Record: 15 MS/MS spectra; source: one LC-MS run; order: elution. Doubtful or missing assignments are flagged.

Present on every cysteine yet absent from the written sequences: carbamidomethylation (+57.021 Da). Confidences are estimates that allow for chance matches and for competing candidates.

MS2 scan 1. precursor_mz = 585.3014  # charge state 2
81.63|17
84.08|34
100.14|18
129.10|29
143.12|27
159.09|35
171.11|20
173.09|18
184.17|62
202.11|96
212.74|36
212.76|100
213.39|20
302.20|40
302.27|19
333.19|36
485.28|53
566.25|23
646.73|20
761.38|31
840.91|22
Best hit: VATHEK[Acetyl]EWK
Chance of being right: 0.90
Peak identities: 84.08 [K-NH3 immonium] | 129.10 [y1-H2O] | 143.12 [a2] | 159.09 [W immonium] | 171.11 [b2] | 333.19 [y2] | 761.38 [y5]

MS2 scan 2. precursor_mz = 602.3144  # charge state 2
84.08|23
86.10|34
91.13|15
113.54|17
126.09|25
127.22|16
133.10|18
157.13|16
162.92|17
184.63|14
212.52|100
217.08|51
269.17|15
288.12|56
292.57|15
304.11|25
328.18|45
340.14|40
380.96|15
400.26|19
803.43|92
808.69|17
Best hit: TDAISEEK[Acetyl]LR
Chance of being right: 0.90
Peak identities: 86.10 [L/I immonium] | 126.09 [K(ac)-NH3 immonium] | 217.08 [b2] | 288.12 [b3] | 803.43 [y6]

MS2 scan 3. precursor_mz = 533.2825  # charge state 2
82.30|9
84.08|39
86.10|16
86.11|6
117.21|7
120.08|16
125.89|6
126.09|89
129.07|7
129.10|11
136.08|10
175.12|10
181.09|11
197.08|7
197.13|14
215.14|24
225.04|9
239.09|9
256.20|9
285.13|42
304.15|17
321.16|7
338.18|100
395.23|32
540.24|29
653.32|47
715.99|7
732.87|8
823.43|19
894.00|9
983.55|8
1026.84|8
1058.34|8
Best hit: EIK[Acetyl]LSDYR
Chance of being right: 0.99
Peak identities: 86.10 [L/I immonium] | 126.09 [K(ac)-NH3 immonium] | 136.08 [Y immonium] | 175.12 [y1] | 215.14 [a2] | 321.16 [y2-NH3] | 338.18 [y2] | 395.23 [b3-H2O] | 540.24 [y4] | 653.32 [y5] | 823.43 [y6]

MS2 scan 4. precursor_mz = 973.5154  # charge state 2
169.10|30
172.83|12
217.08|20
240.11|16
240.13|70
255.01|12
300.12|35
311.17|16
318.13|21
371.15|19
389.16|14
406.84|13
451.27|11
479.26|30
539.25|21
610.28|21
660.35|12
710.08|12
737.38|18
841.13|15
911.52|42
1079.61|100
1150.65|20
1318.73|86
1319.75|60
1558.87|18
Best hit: SETAPAAPAAPAPAEK[Acetyl]TPVK
Chance of being right: 0.80
Alternatives: SETAPAAPAAPAPAEKTPVK[Acetyl], 0.10
Positional isomers that this scan does not fully resolve.
Peak identities (top candidate): 169.10 [internal-AP] | 217.08 [b2] | 240.13 [internal-APA] | 300.12 [b3-H2O] | 311.17 [internal-APAA] | 318.13 [b3] | 371.15 [b4-H2O] | 389.16 [b4] | 479.26 [internal-PAAPAA] | 539.25 [b6-H2O] | 610.28 [b7-H2O] | 911.52 [y8] | 1079.61 [y10] | 1150.65 [y11] | 1318.73 [y13]

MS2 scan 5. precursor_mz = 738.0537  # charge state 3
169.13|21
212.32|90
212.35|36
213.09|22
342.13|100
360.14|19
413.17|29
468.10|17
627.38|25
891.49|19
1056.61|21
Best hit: [Acetyl]-SETAPVAQAASTATEKPAAAK[Acetyl]K
Chance of being right: 0.55
Alternatives: other, 0.45
Peak identities: 342.13 [b3-H2O] | 360.14 [b3] | 413.17 [b4-H2O] | 627.38 [y6] | 891.49 [y18 2+] | 1056.61 [y10]

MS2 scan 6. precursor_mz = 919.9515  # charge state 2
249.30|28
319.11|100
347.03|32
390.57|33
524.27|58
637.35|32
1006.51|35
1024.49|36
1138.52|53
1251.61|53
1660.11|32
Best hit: GNM[Oxidation]VK[Acetyl]LNDGSQITFEK
Chance of being right: 0.90
Peak identities: 319.11 [b3] | 524.27 [y4] | 637.35 [y5] | 1024.49 [y9] | 1138.52 [y10] | 1251.61 [y11]

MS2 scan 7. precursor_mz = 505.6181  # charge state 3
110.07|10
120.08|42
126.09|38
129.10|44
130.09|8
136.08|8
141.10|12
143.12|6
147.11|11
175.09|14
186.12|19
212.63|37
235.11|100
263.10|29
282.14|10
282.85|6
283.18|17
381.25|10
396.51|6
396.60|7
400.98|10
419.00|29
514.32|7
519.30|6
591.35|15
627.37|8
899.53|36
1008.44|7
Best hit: DFAPGKPLK[Acetyl]CVIK
Chance of being right: 0.95
Peak identities: 120.08 [F immonium] | 126.09 [K(ac)-NH3 immonium] | 129.10 [y1-H2O] | 130.09 [y1-NH3] | 143.12 [K(ac) immonium] | 147.11 [y1] | 186.12 [internal-GK] | 235.11 [a2] | 263.10 [b2] | 283.18 [internal-PGK] | 381.25 [internal-PLK[Acetyl]] | 514.32 [y8 2+] | 519.30 [y4] | 591.35 [y10 2+] | 899.53 [y7]

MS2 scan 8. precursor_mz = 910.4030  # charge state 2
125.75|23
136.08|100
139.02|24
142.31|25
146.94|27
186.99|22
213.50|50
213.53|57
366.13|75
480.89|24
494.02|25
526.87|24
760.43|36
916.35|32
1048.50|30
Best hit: SDYMFQCGADGSK[Acetyl]ALK
Chance of being right: 0.50
Alternatives: SDYMFQCGADGSKALK[Acetyl], 0.10; other, 0.40
Positional isomers that this scan does not fully resolve.
Peak identities (top candidate): 136.08 [Y immonium] | 366.13 [b3] | 760.43 [y7] | 1048.50 [y10]

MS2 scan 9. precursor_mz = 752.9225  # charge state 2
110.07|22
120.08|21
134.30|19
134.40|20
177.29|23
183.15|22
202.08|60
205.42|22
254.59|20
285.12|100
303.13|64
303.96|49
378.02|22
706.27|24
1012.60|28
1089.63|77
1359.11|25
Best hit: SNTLPLATK[Acetyl]YNIK
Chance of being right: 0.55
Alternatives: SNTLPLATKYNIK[Acetyl], 0.30
Positional isomers that this scan does not fully resolve.
Peak identities (top candidate): 202.08 [b2] | 285.12 [b3-H2O] | 303.13 [b3] | 1089.63 [y9]

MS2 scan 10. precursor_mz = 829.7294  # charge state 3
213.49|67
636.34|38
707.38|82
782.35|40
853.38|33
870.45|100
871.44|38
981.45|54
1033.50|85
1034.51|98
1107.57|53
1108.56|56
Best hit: HTQPSSSGAQLCTVYYASLNFR
Chance of being right: 0.90
Peak identities: 636.34 [y5] | 707.38 [y6] | 782.35 [b8] | 853.38 [b9] | 870.45 [y7] | 981.45 [b10] | 1033.50 [y8]

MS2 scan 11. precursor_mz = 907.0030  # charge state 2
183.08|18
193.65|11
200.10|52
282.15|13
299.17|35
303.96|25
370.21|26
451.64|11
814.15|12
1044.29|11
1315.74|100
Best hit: AQVAQPGGDTIFGK[Acetyl]IIR
Chance of being right: 0.90
Peak identities: 183.08 [b2-NH3] | 200.10 [b2] | 282.15 [b3-NH3] | 299.17 [b3] | 370.21 [b4] | 1315.74 [y12]

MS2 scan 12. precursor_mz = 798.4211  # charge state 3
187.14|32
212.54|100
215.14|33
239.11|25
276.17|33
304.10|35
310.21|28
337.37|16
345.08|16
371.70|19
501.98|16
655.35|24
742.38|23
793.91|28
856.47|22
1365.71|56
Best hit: LTLYDIAHTPGVAADLSHIETR
Chance of being right: 0.60
Alternatives: other, 0.40
Peak identities: 187.14 [a2] | 215.14 [b2] | 239.11 [internal-HT] | 276.17 [y2] | 310.21 [b3-H2O] | 371.70 [y6 2+] | 655.35 [y5] | 742.38 [y6] | 793.91 [y15-NH3 2+] | 1365.71 [y13]

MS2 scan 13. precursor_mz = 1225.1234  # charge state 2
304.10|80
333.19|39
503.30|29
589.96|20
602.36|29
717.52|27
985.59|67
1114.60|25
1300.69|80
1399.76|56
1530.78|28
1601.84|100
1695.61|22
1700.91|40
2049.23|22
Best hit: YMNSGPVVAMVWEGLNVVK[Acetyl]TGR
Chance of being right: 0.90
Peak identities: 333.19 [y3] | 503.30 [y4] | 602.36 [y5] | 985.59 [y9] | 1300.69 [y11] | 1399.76 [y12] | 1530.78 [y13] | 1601.84 [y14] | 1700.91 [y15]

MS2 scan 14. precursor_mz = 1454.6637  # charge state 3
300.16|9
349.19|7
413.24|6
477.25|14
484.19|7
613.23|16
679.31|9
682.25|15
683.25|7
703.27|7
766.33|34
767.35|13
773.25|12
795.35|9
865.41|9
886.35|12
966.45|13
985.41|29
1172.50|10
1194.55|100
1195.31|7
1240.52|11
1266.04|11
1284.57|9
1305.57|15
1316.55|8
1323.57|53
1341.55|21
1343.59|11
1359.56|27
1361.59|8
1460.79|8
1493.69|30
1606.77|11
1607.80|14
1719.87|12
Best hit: DYWTYHGSFTTPPCEECIVWLLLK[Acetyl]EPMTVSSDQMAK
Chance of being right: 0.90
Peak identities: 349.19 [y3] | 477.25 [y4] | 613.23 [internal-PPCEE] | 679.31 [y6] | 766.33 [y7] | 865.41 [y8] | 966.45 [y9] | 1172.50 [b19 2+] | 1194.55 [y11] | 1240.52 [b10-H2O] | 1305.57 [y12-H2O] | 1323.57 [y12] | 1341.55 [b11-H2O] | 1359.56 [b11] | 1493.69 [y13] | 1606.77 [y14] | 1719.87 [y15]

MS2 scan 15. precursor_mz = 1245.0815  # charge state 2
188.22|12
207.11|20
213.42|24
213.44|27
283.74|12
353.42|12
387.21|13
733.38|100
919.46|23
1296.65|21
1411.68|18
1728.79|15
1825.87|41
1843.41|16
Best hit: SFLGGDSPSMVDYLTWPWFQR
Chance of being right: 0.90
Peak identities: 207.11 [a2] | 733.38 [y5] | 919.46 [y6] | 1296.65 [y9] | 1411.68 [y10] | 1825.87 [y14]

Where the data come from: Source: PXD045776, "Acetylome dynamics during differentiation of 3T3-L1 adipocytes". In terms of species, the sample is from Mus musculus. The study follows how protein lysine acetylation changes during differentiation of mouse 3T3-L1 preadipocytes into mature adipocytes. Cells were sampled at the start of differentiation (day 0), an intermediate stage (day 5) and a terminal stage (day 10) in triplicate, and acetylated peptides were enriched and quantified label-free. Recorded for this sample: strain: 3T3-L1; material: differentiating adipocyte cells; extract: acetyl-lysine peptide immunoaffinity enrichment. The protease here was trypsin. The spectra were recorded on Q Exactive HF.